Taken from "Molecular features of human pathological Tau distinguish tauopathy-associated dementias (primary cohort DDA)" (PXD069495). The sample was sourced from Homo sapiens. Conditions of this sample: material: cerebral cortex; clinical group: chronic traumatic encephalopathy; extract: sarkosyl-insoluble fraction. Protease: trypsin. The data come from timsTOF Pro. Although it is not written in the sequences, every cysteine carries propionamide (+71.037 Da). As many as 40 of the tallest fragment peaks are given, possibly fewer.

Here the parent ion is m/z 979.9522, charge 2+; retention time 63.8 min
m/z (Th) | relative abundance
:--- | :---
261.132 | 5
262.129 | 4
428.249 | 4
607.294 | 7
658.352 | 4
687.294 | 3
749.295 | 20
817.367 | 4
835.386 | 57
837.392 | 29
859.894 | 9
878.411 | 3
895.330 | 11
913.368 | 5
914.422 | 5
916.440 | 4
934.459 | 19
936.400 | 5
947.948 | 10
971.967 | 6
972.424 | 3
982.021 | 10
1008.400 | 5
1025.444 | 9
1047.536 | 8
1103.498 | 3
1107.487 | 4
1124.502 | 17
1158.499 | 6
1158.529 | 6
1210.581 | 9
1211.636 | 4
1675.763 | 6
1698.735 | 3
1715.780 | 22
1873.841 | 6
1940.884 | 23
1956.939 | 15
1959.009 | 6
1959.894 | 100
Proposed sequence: LM[Oxidation]MNNEYIVPMTEETK - 70%; alternatively LMM[Oxidation]NNEYIVPMTEETK - 15%
Positional isomers that this scan does not fully resolve.
Assigned peaks (top candidate): 835.386: y7, 749.295: b6, 934.459: y8, 1124.502: b9, 895.330: b7-17, 947.948: precursor-64^2, 1210.581: y10, 1025.444: b8, 1047.536: y9, 607.294: y5, 1008.400: b8-17, 261.132: b2, 1107.487: b9-17, 817.367: y7-18, 916.440: y8-18